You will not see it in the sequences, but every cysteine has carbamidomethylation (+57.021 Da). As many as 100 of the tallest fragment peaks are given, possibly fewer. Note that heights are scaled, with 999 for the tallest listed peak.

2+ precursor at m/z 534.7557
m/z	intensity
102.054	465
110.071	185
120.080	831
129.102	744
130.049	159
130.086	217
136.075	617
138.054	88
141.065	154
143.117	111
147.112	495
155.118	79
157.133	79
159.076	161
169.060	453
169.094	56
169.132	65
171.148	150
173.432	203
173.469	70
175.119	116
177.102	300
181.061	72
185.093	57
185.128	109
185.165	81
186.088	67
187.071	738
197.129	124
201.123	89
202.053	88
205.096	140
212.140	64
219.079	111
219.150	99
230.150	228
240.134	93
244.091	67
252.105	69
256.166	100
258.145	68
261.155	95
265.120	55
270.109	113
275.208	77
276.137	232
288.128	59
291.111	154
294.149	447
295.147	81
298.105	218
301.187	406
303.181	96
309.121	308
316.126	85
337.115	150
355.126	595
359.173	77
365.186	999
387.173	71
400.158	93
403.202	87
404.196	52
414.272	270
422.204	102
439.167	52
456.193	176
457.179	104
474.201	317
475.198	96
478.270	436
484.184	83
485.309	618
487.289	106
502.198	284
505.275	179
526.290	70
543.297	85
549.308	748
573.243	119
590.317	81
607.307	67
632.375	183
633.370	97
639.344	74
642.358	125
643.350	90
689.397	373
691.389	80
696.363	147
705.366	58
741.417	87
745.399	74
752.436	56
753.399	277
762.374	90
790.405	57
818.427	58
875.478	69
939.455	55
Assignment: EGEGFAIAM(ox)K 99%
Backbone bonds with an ion: 8 of 9 | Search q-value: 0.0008 | Stretches of unproven order: G4-F5
Matched peaks: a_1 at 102.054, imm. F at 120.080, y_1-H2O at 129.102, y_1-NH3 at 130.086, y_1 at 147.112, int AI-CO at 157.133, a_2 at 159.076, b_2-H2O at 169.060, int GF-CO at 177.102, int AI at 185.128, b_2 at 187.071, int GF at 205.096, int AM(ox) at 219.079, y_2-CH4SO at 230.150, int GEG at 244.091, int AIA at 256.166, y_2-H2O at 276.137, y_2 at 294.149, b_3-H2O at 298.105, y_3-CH4SO at 301.187, b_4-H2O at 355.126, y_3 at 365.186, int AIAM(ox) at 403.202, y_4-CH4SO at 414.272, y_4 at 478.270, y_5-CH4SO at 485.309, b_5-H2O at 502.198, y_5 at 549.308, y_6-CH4SO at 632.375, y_7-CH4SO at 689.397, y_7 at 753.399, y_9 at 939.455

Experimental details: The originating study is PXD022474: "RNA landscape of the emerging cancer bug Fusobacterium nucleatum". The sample was obtained from Fusobacterium nucleatum subsp. nucleatum ATCC 23726. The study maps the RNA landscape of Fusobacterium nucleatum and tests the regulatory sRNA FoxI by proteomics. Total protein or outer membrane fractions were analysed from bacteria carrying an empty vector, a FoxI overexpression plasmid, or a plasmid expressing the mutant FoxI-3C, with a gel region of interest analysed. Proteins were proteolysed with trypsin. The measurements used Orbitrap Fusion as the mass spectrometer and HCD for fragmentation.